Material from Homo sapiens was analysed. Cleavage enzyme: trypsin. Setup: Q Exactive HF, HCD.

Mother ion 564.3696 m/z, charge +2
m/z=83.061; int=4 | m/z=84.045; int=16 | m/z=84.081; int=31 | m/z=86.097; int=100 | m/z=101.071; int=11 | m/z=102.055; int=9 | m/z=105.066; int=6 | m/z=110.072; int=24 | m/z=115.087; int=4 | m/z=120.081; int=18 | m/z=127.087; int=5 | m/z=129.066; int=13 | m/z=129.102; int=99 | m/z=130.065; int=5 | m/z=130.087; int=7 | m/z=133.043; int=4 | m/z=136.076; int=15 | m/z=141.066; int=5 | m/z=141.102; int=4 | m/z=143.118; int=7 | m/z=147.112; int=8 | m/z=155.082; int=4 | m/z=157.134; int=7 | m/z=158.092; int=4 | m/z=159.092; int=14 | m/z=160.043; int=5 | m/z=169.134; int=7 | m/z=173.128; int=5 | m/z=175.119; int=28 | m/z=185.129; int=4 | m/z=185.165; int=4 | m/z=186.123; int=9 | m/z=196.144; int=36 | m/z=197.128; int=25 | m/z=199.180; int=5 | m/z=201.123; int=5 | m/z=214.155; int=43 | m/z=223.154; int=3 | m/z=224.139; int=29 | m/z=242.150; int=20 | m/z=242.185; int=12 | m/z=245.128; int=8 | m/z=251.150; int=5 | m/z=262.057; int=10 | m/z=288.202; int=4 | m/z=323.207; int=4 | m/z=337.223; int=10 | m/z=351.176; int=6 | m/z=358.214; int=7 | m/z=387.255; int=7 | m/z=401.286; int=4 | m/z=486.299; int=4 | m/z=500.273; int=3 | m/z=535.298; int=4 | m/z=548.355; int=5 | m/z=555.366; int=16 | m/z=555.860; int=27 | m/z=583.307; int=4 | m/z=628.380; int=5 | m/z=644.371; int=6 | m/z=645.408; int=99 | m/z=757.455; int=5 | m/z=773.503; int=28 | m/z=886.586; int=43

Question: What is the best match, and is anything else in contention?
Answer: QIIKPFILR
Assignment confidence: almost certain

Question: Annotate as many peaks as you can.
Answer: Imm-L/I = 86.10 | y5 = 645.41 | a2 = 214.16 | y7 = 886.59 | Imm-K-NH3 = 84.08 | b2-H2O = 224.14 | y6 = 773.50 | y1 = 175.12 | prec-NH3 2+ = 555.86 | b2 = 242.15 | Imm-F = 120.08 | Imm-Q-NH3 = 84.05 | prec-H2O 2+ = 555.37 | int(IK) = 242.19 | a1 = 101.07 | b3-H2O = 337.22 | int(PF) = 245.13 | y6 2+ = 387.26 | int(PFI) = 358.21 | y5-NH3 = 628.38 | y4 = 548.36 | y5 2+ = 323.21 | y2 = 288.20 | y1-NH3 = 158.09 | y3 = 401.29

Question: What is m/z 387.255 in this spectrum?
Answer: The signal at m/z 387.255 is annotated y6 2+: the last 6 residues (KPFILR), charge 2+.

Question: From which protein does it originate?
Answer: SWI/SNF-related matrix-associated actin-dependent regulator of chromatin subfamily A containing DEAD/H box 1 (SMARCAD1, Q9H4L7), residues 713 to 721.

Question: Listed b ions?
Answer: b2.

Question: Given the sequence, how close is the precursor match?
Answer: A theoretical m/z of 564.3686 puts the error at +1.8 ppm.